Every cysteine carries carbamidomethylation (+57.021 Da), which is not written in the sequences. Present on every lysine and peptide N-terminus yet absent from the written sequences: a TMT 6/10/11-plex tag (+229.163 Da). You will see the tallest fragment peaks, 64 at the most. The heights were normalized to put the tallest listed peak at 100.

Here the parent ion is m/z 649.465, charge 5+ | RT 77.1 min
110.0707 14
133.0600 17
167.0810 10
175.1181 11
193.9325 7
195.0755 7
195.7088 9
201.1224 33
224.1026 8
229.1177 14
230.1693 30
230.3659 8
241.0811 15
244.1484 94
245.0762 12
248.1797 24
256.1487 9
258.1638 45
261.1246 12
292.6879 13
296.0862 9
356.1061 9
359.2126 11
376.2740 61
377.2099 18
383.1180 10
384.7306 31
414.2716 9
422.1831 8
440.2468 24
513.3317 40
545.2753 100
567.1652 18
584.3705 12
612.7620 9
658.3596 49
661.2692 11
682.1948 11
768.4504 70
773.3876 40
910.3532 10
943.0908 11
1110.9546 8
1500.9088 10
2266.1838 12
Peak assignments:
545.2753	b3
768.4504	y5
376.2740	y1
658.3596	b4
513.3317	y2
773.3876	b5
201.1224	internal DI-CO
384.7306	y5²⁺
230.1693	tag ion
440.2468	y6-NH3²⁺
110.0707	Imm-H
229.1177	internal DI
292.6879	y3²⁺
245.0762	internal DE
584.3705	y3
359.2126	b1
Candidates:
1) EADIDS[+79.9663]S[+79.9663]DES[+79.9663]DIEEDIDQPSAHK	65%
Neutral mass: 3242.289 Da

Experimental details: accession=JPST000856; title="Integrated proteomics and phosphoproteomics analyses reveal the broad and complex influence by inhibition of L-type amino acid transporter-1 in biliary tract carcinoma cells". The biological material was derived from Homo sapiens. The enzyme used for digestion was trypsin. Which instrument? Q Exactive.